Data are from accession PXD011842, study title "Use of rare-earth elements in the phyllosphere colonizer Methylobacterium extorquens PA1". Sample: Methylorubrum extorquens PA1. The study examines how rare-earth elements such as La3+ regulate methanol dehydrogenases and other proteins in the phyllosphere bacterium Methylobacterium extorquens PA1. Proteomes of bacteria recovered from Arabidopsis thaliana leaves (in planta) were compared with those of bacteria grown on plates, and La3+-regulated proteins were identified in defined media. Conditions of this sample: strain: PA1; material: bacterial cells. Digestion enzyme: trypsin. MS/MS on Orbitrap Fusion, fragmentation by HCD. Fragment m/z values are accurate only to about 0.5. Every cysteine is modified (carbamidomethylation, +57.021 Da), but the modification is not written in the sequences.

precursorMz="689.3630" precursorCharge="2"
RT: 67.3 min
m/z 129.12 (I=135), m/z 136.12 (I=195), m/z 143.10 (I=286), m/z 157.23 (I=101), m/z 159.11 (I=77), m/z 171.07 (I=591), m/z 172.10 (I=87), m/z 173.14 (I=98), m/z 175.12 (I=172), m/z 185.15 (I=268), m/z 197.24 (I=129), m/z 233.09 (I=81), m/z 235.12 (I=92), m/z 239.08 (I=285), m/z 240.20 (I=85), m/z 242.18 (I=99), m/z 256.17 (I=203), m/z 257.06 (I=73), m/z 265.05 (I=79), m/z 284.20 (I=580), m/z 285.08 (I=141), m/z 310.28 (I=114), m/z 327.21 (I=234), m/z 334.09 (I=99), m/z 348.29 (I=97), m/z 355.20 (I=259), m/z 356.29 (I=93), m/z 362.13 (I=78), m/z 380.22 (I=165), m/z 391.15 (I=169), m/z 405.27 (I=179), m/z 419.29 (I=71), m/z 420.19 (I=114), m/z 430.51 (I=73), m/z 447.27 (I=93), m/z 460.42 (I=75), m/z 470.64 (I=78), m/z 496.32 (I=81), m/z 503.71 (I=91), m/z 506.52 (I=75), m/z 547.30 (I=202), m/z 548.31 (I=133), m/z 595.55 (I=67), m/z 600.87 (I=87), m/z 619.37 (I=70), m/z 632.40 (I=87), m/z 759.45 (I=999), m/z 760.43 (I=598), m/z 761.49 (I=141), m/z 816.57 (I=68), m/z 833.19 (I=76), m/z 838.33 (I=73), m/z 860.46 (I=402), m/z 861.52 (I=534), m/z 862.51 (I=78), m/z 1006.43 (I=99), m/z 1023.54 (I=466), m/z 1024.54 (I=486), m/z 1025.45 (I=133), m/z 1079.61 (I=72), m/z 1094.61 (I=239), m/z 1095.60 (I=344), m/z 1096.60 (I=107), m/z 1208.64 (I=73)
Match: VALAYTPDSVWR (very strong, 99%)
Elemental formula: C64H96N16O18
Mass error: +1.9 ppm
Backbone bonds with an ion: 8 of 11
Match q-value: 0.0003
Stretches of unproven order: V1-A2, P7-D8, V10-W11
Peaks accounted for:
175.12 → y1
460.42 → y3
547.30 → y4
759.45 → y6
380.22 → y6^2
860.46 → y7
1023.54 → y8
1094.61 → y9
171.07 → b2
284.20 → b3
355.20 → b4
619.37 → b6
1006.43 → y8-NH3
143.10 → a2
256.17 → a3
327.21 → a4
136.12 → imm. Y
159.11 → imm. W
760.43 → y6 iso1